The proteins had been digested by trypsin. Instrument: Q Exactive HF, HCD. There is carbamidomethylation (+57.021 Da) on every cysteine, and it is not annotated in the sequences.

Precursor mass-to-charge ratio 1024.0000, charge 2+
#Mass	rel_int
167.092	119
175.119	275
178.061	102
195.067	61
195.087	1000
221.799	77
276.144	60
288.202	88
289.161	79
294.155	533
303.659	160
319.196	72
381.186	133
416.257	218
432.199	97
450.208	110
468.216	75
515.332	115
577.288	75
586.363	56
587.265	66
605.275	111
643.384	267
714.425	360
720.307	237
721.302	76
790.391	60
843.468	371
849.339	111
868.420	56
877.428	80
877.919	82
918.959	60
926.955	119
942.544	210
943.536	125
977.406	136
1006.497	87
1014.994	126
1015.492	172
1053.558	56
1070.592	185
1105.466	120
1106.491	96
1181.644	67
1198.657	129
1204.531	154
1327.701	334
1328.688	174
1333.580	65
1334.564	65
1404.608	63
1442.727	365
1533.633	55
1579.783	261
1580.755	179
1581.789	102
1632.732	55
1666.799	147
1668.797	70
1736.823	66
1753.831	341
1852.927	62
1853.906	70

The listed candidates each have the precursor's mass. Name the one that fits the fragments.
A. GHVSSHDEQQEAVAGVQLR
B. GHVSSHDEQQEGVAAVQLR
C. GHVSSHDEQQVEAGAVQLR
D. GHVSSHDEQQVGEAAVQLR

C, i.e. GHVSSHDEQQVEAGAVQLR.

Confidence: 99%
Fragment matches: {"y1 +R": 175.12, "y2 +L": 288.20, "y3 +Q": 416.26, "y4 +V": 515.33, "y5 +A": 586.36, "y6 +G": 643.38, "y7 +A": 714.43, "y8 +E": 843.47, "y9 +V": 942.54, "y10 +Q": 1070.59, "y11 +Q": 1198.66, "y12 +E": 1327.70, "y13 +D": 1442.73, "y14 +H": 1579.78, "y14^2+": 790.39, "y15 +S": 1666.80, "y16 +S": 1753.83, "y16^2+": 877.43, "y17 +V": 1852.93, "y17^2+": 926.96, "b2 +GH": 195.09, "b3 +V": 294.16, "b4 +S": 381.19, "b5 +S": 468.22, "b6 +H": 605.28, "b7 +D": 720.31, "b8 +E": 849.34, "b9 +Q": 977.41, "b10 +Q": 1105.47, "b11 +V": 1204.53, "b12 +E": 1333.58, "b13 +A": 1404.61, "y10-17": 1053.56, "y11-17": 1181.64, "y16-17": 1736.82, "y16-18^2+": 868.42, "b3-18": 276.14, "b5-18": 450.21, "b6-18": 587.27, "a2": 167.09, "prec-18^2+": 1014.99, "prec-17^2+": 1015.49}